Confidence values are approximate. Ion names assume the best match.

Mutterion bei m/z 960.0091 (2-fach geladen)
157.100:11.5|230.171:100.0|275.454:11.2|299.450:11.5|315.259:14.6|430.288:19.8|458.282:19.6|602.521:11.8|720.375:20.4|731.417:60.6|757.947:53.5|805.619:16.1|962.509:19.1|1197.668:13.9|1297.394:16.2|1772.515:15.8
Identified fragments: 230.17 [cleaved tag], 731.42 [y(7)], 720.38 [b(4)], 430.29 [a(2)], 458.28 [b(2)], 962.51 [b(6)], 315.26 [a(1)]
Proposed sequence: (tmt)-LDFDLEPEPPPAPPR [90%]
Modified residues: a TMT 6/10/11-plex tag on the N-terminus
Chemical formula: C86[13C]4H136N19[15N]O26
Error: -0.1 ppm
Explained intensity: 61%
Protein's organism: Homo sapiens
Precursor neutral mass: 1918.004 Da

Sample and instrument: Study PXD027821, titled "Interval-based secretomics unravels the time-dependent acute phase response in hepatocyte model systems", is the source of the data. The sample was sourced from Homo sapiens. Experimental condition: material: secretome (cell culture supernatant). Cleaved with trypsin. The measurements were made on Q Exactive.